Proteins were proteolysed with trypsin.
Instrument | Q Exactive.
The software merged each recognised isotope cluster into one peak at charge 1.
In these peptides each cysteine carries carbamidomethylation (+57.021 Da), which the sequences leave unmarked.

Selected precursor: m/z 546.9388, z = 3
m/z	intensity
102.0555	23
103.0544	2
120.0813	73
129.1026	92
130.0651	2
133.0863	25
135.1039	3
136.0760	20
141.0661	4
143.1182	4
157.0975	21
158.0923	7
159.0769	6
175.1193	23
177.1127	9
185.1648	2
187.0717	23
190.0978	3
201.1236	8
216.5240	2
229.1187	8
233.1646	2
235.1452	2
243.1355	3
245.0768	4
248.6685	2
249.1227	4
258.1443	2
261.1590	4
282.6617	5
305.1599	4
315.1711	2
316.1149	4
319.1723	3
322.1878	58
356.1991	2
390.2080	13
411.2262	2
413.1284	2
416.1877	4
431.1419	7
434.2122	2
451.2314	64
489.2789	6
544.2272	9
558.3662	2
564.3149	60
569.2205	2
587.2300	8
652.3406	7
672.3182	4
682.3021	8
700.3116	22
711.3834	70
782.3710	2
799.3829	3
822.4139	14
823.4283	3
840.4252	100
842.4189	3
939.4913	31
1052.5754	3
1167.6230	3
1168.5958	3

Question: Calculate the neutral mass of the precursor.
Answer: 1637.795 Da = 3 × (m/z − 1.00728).

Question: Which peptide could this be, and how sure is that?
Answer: GVGEEDLVEFLEFR
Certainty: very high

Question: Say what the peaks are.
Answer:
| m/z | ion |
|---|---|
| 102.0555 | imm. E |
| 120.0813 | imm. F |
| 129.1026 | a2 |
| 157.0975 | b2 |
| 158.0923 | y1-NH3 |
| 159.0769 | GE-CO internal |
| 175.1193 | y1 |
| 187.0717 | GE internal |
| 201.1236 | DL-CO internal |
| 229.1187 | DL internal |
| 233.1646 | FL-CO internal |
| 243.1355 | LE internal |
| 245.0768 | ED internal |
| 261.1590 | FL internal |
| 282.6617 | y4^2+ |
| 305.1599 | y2-NH3 |
| 316.1149 | GEE internal |
| 322.1878 | y2 |
| 356.1991 | y5^2+ |
| 431.1419 | GEED internal |
| 451.2314 | y3 |
| 564.3149 | y4 |
| 569.2205 | b6-H2O |
| 587.2300 | b6 |
| 672.3182 | a7 |
| 682.3021 | b7-H2O |
| 700.3116 | b7 |
| 711.3834 | y5 |
| 799.3829 | b8 |
| 822.4139 | y6-H2O |
| 840.4252 | y6 |
| 939.4913 | y7 |
| 1052.5754 | y8 |

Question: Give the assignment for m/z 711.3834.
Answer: m/z 711.3834 is y5: the last 5 residues (FLEFR), charge 1+.

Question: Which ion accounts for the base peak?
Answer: The peak at m/z 840.4252 is assigned to y6, which represents the last 6 residues (EFLEFR), charge 1+.

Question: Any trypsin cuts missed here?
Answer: No site was missed.

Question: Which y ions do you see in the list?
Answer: y1, y2, y3, y4, y5, y6, y7 and y8.